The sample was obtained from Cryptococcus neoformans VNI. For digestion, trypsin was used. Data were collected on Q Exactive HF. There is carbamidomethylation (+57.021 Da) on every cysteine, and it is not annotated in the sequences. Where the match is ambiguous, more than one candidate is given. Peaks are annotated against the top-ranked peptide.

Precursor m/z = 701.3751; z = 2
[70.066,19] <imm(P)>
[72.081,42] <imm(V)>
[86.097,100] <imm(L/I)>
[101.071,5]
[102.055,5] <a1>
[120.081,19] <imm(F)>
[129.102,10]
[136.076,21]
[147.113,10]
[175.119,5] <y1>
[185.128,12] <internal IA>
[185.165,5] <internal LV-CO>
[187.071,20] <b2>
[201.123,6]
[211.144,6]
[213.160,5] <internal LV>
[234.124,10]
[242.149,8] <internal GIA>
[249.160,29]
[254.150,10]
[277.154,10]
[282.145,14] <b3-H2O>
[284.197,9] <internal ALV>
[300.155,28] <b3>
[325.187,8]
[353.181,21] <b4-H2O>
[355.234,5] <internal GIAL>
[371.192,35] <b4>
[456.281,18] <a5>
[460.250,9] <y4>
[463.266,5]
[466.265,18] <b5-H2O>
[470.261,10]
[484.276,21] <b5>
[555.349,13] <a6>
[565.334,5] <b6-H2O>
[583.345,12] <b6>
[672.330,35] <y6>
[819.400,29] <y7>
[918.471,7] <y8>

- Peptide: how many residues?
  Peptide length = 13 residues.

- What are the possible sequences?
  EGIALVFPDTSPR (0.99)

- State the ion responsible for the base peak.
  m/z: 86.097 | Ion: imm(L/I) | Description: the immonium ion of leucine or isoleucine

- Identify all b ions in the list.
  b2, b3, b4, b5 and b6.

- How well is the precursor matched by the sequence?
  m/z (calc) = 701.3723; error = +4.0 ppm.

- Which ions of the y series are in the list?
  y1, y4, y6, y7 and y8.